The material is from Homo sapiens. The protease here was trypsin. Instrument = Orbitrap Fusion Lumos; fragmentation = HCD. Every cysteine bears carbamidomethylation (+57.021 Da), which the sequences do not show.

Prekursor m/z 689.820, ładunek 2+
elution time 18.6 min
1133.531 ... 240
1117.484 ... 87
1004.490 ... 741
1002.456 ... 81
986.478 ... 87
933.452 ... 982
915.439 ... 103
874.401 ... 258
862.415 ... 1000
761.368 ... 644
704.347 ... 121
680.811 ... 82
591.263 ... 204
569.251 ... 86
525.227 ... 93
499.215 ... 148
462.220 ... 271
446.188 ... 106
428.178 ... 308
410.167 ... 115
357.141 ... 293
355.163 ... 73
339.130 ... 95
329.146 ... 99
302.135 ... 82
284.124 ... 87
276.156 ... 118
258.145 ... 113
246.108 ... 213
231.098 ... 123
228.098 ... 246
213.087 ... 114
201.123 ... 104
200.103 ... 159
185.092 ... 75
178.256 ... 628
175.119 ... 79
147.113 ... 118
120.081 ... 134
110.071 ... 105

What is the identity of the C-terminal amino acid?
K, lysine.

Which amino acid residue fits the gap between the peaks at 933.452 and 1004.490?
The observed gap, 71.038, agrees with the residue mass of alanine (A), 71.037.

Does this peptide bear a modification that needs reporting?
No, none to report.

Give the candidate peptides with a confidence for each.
{"SGTEAATGLEGEEK": "99%"}

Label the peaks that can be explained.
y1 147.113
y2 276.156
y4 462.220
y5 591.263
y6 704.347
y7 761.368
y8 862.415
y9 933.452
y10 1004.490
y11 1133.531
b3 246.108
b5 446.188
y2-H2O 258.145
y9-H2O 915.439
y10-H2O 986.478
b3-H2O 228.098
b4-H2O 357.141
b5-H2O 428.178
b6-H2O 499.215
precursor-H2O²⁺ 680.811
TE-H2O internal 213.087
TE internal 231.098
TEA-H2O internal 284.124
TEA internal 302.135

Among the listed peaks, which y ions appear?
y1, y2, y4, y5, y6, y7, y8, y9, y10 and y11.

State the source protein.
pre-rRNA 2'-O-ribose RNA methyltransferase FTSJ3 (FTSJ3, Q8IY81), residues 599 to 612.